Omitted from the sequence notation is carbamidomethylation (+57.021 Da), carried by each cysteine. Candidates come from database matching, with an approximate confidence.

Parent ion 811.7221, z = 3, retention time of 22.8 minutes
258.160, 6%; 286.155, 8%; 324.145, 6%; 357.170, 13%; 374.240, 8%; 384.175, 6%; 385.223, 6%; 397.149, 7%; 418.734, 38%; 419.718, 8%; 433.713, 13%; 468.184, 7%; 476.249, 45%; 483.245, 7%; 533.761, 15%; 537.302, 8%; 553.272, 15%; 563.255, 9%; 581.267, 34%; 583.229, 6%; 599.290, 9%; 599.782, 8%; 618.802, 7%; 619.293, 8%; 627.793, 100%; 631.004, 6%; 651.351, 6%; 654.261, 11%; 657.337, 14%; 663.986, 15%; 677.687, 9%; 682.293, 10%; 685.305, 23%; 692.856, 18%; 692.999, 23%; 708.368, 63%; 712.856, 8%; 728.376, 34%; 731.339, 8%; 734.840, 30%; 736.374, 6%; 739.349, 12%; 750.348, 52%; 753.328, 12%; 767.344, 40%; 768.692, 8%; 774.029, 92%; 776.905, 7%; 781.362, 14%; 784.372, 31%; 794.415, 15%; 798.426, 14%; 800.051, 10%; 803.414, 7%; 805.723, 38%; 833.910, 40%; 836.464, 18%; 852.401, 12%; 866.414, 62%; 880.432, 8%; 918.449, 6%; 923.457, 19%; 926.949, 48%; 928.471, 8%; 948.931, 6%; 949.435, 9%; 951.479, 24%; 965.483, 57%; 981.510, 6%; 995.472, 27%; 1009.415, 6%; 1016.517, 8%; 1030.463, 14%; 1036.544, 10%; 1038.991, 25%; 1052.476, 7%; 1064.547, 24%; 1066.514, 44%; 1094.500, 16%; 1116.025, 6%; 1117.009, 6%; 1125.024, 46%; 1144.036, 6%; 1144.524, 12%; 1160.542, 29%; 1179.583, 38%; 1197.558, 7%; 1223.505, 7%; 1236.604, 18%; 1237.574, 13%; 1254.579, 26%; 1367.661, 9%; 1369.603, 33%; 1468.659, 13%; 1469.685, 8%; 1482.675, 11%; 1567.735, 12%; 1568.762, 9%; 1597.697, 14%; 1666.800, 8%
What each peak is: y3 +QVK = 374.240; y4 +Y = 537.302; y5 +N = 651.351; y6 +G = 708.368; y7 +K = 836.464; y7(2+) = 418.734; y8 +D = 951.479; y8(2+) = 476.249; y9 +D = 1066.514; y9(2+) = 533.761; y10 +M = 1197.558; y10(2+) = 599.290; y11 +G = 1254.579; y11(2+) = 627.793; y12 +D = 1369.603; y12(2+) = 685.305; y13 +V = 1468.659; y13(2+) = 734.840; y14 +V = 1567.735; y14(2+) = 784.372; y15 +V = 1666.800; y15(2+) = 833.910; y16(2+) +W = 926.949; y17(2+) +H = 995.472; y18(2+) +S = 1038.991; y19(3+) +D = 731.339; y20(2+) +G = 1125.024; y20(3+) = 750.348; y21(2+) +A = 1160.542; y21(3+) = 774.029; b6 = 581.267; b7 +W = 767.344; b7(2+) = 384.175; b8 +V = 866.414; b8(2+) = 433.713; b9 +V = 965.483; b9(2+) = 483.245; b10 +V = 1064.547; b11 +D = 1179.583; b12 +G = 1236.604; b12(2+) = 618.802; b13 +M = 1367.661; b14 +D = 1482.675; b15 +D = 1597.697; b18(2+) +KGN = 948.931; b19(2+) +Y = 1030.463; b20(2+) +Q = 1094.500; b21(2+) +V = 1144.036; y16-17(2+) = 918.449; y20-18(2+) = 1116.025; b6-18 = 563.255; a6 = 553.272; a7 = 739.349; precursor-18(3+) = 805.723; internal WV-28 = 258.160; internal WV = 286.155; internal HW = 324.145; internal WVV = 385.223; internal GDSH = 397.149; b18(2+)+i = 949.435
Proposed sequence: IAGDSHWVVVDGMDDKGNYQVK
Probability: 0.99
PTMs: none
Theoretical neutral mass: 2432.1431 Da
Error: +0.6 ppm
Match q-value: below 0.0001
Organism: Myxococcus xanthus
Observed mass: 2432.144 Da

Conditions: Sampled organism(s): Myxococcus xanthus DK 1622. Experimental condition: strain: DK1622 background; material: cells. The protein sample was treated with trypsin for digestion. MS instrument: Orbitrap Exploris 480 | fragmentation: HCD.